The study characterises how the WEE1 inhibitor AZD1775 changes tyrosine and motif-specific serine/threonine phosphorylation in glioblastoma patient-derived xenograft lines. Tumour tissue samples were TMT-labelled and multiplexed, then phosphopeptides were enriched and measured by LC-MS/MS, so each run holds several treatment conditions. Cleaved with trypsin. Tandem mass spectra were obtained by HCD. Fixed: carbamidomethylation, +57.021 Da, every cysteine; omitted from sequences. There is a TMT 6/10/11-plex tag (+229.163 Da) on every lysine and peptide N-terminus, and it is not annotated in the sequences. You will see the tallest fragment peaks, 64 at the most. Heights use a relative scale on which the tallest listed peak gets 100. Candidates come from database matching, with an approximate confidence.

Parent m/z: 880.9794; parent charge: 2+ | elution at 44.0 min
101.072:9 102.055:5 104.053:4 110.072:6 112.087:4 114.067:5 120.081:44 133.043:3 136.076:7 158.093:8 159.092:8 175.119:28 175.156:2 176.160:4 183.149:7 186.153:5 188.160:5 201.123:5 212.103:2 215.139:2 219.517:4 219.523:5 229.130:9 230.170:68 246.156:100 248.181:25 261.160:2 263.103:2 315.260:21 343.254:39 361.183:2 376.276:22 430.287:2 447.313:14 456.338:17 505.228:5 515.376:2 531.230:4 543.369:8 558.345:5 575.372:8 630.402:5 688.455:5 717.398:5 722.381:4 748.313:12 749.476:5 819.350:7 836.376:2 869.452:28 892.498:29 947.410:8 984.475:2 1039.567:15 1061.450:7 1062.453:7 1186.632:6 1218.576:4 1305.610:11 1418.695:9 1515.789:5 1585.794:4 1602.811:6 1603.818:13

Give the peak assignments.
112.09 is imm(R-NH3) | 120.08 is imm(F) | 158.09 is y1-NH3 | 175.12 is y1 | 201.12 is internal LS | 215.14 is internal LT | 229.13 is y2-NH3 | 230.17 is tag ion | 246.16 is y2 | 261.16 is internal FL | 263.10 is internal FD | 315.26 is a1 | 343.25 is b1 | 361.18 is y3 | 456.34 is b2 | 515.38 is a3 | 543.37 is b3 | 630.40 is b4 | 722.38 is y6 | 869.45 is y7 | 892.50 is b6 | 984.48 is y8 | 1039.57 is b7 | 1186.63 is b8 | 1218.58 is y10 | 1305.61 is y11 | 1418.70 is y12 | 1515.79 is b11

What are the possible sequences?
LLSSFDFFLTDAR - firm

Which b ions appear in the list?
b1, b2, b3, b4, b6, b7, b8 and b11.

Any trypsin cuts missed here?
None.